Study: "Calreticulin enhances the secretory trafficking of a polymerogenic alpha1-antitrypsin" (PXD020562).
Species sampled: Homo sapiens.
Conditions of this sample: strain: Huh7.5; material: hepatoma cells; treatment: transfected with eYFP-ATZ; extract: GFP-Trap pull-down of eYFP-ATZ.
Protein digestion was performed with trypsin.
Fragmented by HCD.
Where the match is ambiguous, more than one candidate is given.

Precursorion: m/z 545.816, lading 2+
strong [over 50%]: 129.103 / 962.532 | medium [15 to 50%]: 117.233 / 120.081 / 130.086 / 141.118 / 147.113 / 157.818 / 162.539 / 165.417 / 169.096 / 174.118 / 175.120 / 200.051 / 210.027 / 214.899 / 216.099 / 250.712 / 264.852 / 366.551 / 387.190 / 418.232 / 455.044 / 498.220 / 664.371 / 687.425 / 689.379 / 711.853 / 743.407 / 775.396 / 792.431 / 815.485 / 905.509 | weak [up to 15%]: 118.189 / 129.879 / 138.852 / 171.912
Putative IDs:
1) KGIQFLQEK	secure, 99%
Chemical formula: C50H83N13O14; Monoisotopic mass: 1089.6182 Da; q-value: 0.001; Observed mass: 1089.617 Da; Residues the ladder does not order: F5-L6
Peaks accounted for: 147.11: y1, 664.37: y5, 792.43: y6, 905.51: y7, 962.53: y8, 687.43: b6, 815.49: b7, 129.10: y1-H2O, 130.09: y1-NH3, 387.19: y3-NH3, 775.40: y6-NH3, 169.10: b2-NH3, 120.08: imm(F)